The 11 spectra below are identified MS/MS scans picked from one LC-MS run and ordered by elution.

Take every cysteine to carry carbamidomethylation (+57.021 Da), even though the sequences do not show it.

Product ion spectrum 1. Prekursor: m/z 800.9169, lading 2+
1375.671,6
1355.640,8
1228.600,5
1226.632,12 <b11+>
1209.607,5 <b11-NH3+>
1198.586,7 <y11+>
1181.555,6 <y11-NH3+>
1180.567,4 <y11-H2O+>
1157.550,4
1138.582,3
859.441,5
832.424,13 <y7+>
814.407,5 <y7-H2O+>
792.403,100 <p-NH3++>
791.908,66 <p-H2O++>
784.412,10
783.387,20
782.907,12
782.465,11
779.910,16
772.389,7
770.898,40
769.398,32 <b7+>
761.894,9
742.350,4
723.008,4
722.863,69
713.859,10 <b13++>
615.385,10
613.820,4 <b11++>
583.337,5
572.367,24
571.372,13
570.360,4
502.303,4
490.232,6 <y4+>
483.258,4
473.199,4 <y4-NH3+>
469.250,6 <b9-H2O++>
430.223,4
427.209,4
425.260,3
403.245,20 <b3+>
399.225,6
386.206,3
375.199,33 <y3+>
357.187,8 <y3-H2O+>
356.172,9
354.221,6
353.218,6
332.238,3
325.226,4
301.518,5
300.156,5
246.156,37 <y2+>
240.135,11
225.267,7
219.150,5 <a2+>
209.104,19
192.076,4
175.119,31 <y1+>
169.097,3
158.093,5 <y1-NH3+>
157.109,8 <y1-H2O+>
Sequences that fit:
- FVRPGPDVSRDEAR [90%]
Elemental formula: C68H109N23O22; Theoretical neutral mass: 1599.8118 Da; Explained intensity: 52%; Bond coverage: 6 of 13; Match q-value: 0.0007

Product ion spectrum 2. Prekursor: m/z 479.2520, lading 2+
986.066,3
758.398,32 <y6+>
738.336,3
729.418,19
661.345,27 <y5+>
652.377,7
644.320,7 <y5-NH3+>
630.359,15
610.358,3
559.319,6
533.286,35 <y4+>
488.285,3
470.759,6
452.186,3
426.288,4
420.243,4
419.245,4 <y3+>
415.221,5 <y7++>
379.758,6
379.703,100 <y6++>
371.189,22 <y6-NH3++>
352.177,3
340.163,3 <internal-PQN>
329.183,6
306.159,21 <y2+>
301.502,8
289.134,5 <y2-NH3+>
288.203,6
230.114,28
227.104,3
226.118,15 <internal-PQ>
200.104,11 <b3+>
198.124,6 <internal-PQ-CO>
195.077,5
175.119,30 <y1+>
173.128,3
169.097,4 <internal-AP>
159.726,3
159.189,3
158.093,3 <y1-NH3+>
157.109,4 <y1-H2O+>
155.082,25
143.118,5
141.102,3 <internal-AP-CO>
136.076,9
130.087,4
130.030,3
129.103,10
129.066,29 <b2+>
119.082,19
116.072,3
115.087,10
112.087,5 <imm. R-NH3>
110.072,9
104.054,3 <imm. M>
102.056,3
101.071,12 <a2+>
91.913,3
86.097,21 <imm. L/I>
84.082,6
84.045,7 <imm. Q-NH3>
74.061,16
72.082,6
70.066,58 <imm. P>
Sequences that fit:
- AGAPQNLMR [99%]
Elemental formula: C39H68N14O12S; Theoretical neutral mass: 956.4862 Da; Explained intensity: 63%; Bond coverage: 7 of 8; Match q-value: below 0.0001
Apparently also in the isolation window: TQVAALAER/2 at m/z 479.77, with b2+ = 230.114 | b3+ = 329.183 | y4+ = 488.285 | y5+ = 559.319 | y6+ = 630.359

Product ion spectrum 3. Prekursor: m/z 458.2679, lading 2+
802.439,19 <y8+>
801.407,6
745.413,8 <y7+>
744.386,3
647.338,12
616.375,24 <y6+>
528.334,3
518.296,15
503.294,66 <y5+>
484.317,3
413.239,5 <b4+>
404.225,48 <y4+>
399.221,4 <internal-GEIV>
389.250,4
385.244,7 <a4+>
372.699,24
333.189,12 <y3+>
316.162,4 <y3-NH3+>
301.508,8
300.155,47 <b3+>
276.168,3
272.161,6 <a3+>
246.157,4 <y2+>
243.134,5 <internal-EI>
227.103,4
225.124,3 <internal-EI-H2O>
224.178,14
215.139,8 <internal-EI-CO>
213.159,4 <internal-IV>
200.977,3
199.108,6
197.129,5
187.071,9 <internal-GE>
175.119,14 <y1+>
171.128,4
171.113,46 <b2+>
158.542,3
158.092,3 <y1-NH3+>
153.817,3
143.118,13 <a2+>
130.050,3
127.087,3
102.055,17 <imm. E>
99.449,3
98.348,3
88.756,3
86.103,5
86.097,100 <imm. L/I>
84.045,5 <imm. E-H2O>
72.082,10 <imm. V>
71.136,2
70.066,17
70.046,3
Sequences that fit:
- LGEIVASAR [99%]
Elemental formula: C39H70N12O13; Theoretical neutral mass: 914.5185 Da; Explained intensity: 75%; Bond coverage: 8 of 8; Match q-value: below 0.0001
Apparently also in the isolation window: LGPEEITR/2 at m/z 457.75, with y2+ = 276.168 | y3+ = 389.250 | y4+ = 518.296 | y5+ = 647.338 | y6+ = 744.386 | y7+ = 801.407

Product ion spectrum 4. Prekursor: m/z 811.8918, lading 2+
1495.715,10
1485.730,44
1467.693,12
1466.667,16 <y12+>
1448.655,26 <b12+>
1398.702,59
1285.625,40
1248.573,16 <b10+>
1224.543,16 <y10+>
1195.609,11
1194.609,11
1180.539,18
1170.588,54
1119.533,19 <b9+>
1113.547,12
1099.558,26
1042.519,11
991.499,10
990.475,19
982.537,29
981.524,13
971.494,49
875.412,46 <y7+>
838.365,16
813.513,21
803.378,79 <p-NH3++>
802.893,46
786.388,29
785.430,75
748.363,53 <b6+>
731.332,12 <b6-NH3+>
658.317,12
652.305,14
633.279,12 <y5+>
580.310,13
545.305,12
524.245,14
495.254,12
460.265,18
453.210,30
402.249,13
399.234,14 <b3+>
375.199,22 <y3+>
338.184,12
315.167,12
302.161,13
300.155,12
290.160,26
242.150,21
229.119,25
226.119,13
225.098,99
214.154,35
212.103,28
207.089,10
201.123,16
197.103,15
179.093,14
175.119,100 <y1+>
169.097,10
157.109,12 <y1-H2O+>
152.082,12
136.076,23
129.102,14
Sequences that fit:
- RLESFDLEEEAER [99%]
Elemental formula: C68H107N19O27; Theoretical neutral mass: 1621.7584 Da; Explained intensity: 28%; Bond coverage: 7 of 12; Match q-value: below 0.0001

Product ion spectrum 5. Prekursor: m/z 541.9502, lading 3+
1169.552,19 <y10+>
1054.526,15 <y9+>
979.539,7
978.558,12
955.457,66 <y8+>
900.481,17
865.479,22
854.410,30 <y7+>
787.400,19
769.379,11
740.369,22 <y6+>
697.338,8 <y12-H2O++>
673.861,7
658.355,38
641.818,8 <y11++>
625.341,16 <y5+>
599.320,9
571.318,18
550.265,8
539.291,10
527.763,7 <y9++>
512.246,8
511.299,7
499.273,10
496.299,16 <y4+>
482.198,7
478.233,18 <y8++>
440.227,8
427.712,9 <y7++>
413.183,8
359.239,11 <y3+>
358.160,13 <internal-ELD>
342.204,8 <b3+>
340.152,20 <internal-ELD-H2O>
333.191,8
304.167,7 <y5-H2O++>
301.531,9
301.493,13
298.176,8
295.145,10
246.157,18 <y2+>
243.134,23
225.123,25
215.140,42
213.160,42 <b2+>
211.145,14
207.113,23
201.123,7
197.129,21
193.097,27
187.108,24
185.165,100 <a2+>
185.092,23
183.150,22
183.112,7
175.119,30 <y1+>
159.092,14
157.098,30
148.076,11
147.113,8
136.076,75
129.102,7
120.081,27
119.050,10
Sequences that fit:
- VIELDVTNDEHLAR [99%]
Elemental formula: C69H114N20O25; Theoretical neutral mass: 1622.8264 Da; Explained intensity: 40%; Bond coverage: 12 of 13; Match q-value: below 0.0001

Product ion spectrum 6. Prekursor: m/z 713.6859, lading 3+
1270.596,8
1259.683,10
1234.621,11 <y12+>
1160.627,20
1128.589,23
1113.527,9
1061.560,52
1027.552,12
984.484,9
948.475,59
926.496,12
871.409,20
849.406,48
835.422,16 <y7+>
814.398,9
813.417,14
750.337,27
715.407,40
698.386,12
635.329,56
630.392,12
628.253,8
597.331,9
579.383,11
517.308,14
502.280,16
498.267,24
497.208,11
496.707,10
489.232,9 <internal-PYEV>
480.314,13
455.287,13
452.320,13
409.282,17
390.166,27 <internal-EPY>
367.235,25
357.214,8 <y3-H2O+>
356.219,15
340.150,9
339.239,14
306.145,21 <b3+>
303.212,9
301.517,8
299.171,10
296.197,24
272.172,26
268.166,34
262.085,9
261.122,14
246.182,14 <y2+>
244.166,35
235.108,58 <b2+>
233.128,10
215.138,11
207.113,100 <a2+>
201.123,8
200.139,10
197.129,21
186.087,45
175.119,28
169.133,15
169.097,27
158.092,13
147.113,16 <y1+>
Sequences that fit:
- AYAYAVEHGATGIAEPYEVK [90%]
Elemental formula: C98H143N23O31; Theoretical neutral mass: 2138.0320 Da; Explained intensity: 21%; Bond coverage: 6 of 19; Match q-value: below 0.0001
Apparently also in the isolation window: APVVLVVDASSQSR/2 at m/z 714.40, with b2+ = 169.097 | y1+ = 175.119 | b3+ = 268.166 | b4+ = 367.235 | b6+ = 579.383 | y7+ = 750.337 | y8+ = 849.406 | y9+ = 948.475 | y10+ = 1061.560 | y11+ = 1160.627

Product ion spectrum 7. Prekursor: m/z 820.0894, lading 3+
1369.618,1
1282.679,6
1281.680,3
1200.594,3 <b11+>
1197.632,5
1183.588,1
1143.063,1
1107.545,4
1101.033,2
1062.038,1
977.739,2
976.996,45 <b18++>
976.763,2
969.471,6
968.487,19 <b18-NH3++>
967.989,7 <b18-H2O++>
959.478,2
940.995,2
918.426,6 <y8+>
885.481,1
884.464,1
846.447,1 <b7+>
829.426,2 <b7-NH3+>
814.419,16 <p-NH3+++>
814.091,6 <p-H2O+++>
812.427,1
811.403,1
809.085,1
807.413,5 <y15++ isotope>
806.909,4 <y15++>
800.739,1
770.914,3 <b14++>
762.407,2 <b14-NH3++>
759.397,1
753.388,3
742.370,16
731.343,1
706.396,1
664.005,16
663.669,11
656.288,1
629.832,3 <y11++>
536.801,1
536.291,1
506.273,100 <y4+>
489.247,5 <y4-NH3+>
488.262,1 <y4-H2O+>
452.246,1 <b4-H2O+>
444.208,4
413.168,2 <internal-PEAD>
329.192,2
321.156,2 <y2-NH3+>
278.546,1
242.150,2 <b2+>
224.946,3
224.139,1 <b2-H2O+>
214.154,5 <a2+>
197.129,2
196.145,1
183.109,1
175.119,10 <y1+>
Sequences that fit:
- QLLDGYRPGAEALRPEADPAYR [90%]
Elemental formula: C108H168N32O34; Theoretical neutral mass: 2457.2401 Da; Explained intensity: 69%; Bond coverage: 6 of 21; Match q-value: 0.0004

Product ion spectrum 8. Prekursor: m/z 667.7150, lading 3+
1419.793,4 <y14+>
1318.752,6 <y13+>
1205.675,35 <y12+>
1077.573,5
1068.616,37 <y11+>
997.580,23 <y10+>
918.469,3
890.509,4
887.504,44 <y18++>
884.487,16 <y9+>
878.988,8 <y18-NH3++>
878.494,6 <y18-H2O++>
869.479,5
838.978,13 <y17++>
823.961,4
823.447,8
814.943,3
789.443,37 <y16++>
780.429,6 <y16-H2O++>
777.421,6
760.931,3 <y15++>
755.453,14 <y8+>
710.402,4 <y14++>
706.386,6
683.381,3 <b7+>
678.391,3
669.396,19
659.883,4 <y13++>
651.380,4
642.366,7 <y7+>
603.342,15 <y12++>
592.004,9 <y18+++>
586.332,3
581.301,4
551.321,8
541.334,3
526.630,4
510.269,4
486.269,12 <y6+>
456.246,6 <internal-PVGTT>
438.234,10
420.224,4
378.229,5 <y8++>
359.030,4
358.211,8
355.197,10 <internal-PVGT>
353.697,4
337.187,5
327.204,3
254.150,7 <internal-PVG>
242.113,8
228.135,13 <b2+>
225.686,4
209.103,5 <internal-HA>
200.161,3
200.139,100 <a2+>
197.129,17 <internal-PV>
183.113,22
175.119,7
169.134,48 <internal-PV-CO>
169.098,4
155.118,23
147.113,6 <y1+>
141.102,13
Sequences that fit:
- NIPVGTTIHAIELRPGGGAK [99%]
Elemental formula: C88H149N27O26; Theoretical neutral mass: 2000.1167 Da; Explained intensity: 71%; Bond coverage: 14 of 19; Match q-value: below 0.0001

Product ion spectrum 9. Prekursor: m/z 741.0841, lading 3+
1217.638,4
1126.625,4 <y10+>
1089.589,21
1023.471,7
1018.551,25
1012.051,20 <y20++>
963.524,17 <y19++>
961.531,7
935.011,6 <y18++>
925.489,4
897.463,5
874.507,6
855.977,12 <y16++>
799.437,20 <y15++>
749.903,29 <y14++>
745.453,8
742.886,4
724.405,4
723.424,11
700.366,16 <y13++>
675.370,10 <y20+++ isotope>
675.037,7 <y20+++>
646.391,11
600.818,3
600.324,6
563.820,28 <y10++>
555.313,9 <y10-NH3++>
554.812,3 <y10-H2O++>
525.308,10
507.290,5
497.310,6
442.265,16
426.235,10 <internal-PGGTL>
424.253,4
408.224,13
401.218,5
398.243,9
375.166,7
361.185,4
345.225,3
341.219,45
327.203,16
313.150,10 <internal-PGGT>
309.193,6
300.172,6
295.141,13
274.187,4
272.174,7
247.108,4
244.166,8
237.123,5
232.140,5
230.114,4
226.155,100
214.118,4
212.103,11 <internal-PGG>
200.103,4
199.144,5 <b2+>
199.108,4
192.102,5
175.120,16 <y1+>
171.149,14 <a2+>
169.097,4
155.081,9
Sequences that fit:
- VVPGGTLVVSADQPGAVELTRR [90%]
Elemental formula: C96H165N29O31; Theoretical neutral mass: 2220.2226 Da; Explained intensity: 35%; Bond coverage: 9 of 21; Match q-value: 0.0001
Apparently also in the isolation window: YTQAGSEVSTLLGR/2 at m/z 741.39, with y2+ = 232.140 | y3+ = 345.225 | y6+ = 646.391 | y7+ = 745.453 | y9+ = 961.531 | y10+ = 1018.551 | y11+ = 1089.589

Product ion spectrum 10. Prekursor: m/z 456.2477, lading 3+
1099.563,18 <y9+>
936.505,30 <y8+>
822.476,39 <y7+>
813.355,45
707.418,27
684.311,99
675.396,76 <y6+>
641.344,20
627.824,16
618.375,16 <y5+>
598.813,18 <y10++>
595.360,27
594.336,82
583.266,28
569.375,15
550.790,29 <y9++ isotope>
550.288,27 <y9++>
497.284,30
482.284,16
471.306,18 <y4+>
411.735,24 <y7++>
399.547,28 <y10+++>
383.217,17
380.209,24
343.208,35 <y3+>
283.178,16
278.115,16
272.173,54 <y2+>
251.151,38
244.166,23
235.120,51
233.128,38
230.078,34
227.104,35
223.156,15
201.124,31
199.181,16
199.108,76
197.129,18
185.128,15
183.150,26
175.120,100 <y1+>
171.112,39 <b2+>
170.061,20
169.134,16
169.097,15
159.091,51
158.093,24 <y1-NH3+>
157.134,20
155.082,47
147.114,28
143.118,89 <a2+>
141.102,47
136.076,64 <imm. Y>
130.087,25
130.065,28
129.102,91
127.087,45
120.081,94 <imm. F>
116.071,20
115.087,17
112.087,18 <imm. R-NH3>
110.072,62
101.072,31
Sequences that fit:
- IGPYNFGFKAPR [99%]
Elemental formula: C66H95N17O15; Theoretical neutral mass: 1365.7194 Da; Explained intensity: 37%; Bond coverage: 10 of 11; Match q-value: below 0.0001

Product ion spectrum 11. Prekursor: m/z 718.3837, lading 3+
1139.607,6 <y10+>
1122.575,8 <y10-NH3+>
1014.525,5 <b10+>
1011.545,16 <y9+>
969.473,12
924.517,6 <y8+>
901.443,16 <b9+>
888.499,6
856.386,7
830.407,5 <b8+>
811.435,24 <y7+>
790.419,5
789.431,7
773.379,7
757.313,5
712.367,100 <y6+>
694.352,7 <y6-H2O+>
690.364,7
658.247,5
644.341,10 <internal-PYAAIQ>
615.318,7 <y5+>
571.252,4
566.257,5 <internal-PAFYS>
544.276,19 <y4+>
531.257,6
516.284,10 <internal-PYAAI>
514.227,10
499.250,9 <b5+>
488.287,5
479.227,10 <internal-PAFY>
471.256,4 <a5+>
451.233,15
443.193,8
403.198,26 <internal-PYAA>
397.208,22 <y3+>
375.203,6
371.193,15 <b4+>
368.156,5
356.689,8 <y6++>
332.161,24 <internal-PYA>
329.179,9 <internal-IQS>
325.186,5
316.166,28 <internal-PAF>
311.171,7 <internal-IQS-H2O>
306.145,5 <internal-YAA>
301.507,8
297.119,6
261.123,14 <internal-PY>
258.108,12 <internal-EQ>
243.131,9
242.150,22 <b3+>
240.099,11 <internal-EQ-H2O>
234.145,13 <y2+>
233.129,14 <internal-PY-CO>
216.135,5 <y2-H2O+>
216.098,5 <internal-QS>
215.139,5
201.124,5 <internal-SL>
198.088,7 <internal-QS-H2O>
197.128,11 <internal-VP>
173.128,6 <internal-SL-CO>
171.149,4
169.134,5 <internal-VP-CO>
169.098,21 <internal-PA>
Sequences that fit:
- GAIEQPYAAIQSLVPAFYSK [99%]
Elemental formula: C101H153N23O29; Theoretical neutral mass: 2152.1205 Da; Explained intensity: 78%; Bond coverage: 14 of 19; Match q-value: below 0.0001

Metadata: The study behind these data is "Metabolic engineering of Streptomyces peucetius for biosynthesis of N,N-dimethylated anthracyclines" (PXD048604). This sample is of Streptomyces peucetius subsp. caesius origin. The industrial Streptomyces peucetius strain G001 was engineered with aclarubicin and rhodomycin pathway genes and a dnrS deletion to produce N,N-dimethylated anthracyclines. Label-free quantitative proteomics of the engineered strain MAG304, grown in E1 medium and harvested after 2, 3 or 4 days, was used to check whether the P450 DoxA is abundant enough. Protein cleavage by trypsin. Fragment spectra were generated by HCD and measured on Q Exactive HF.